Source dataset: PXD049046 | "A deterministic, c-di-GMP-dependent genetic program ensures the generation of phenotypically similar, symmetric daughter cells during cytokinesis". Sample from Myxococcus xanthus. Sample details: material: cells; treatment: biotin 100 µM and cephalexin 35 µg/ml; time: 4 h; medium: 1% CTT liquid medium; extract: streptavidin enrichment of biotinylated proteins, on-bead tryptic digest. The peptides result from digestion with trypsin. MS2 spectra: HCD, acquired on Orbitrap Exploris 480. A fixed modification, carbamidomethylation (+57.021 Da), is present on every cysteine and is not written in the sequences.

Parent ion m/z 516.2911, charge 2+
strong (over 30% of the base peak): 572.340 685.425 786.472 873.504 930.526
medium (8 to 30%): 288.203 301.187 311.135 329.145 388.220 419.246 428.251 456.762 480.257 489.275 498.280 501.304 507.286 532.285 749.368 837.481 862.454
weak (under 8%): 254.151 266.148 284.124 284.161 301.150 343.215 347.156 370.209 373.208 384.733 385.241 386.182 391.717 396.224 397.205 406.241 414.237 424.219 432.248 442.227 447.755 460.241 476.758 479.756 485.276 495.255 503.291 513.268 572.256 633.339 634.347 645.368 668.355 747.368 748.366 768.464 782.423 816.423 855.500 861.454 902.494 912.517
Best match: TGSTLALSGPK (prob. 0.99)
PTMs: none; Chemical formula: C44H78N12O16; Theoretical neutral mass: 1030.5659 Da; Precursor mass error: +1.7 ppm; Cleavages seen: 8 of 10; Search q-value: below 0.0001; From protein: Acetyl-coenzyme A synthetase (acsA, Q1D984); Position in protein: 236-246; Taxon: Myxococcus xanthus; Stretches of unproven order: G9-K11
Fragment annotation: 301.19 is y3 | 388.22 is y4 | 501.30 is y5 | 572.34 is y6 | 685.43 is y7 | 343.22 is y7++ | 786.47 is y8 | 873.50 is y9 | 930.53 is y10 | 347.16 is b4 | 460.24 is b5 | 284.16 is y3-NH3 | 370.21 is y4-H2O | 768.46 is y8-H2O | 384.73 is y8-H2O++ | 855.50 is y9-H2O | 428.25 is y9-H2O++ | 912.52 is y10-H2O | 456.76 is y10-H2O++ | 329.15 is b4-H2O | 442.23 is b5-H2O | 513.27 is b6-H2O | 432.25 is a5 | 507.29 is prec-H2O++ | 373.21 is int(STLA)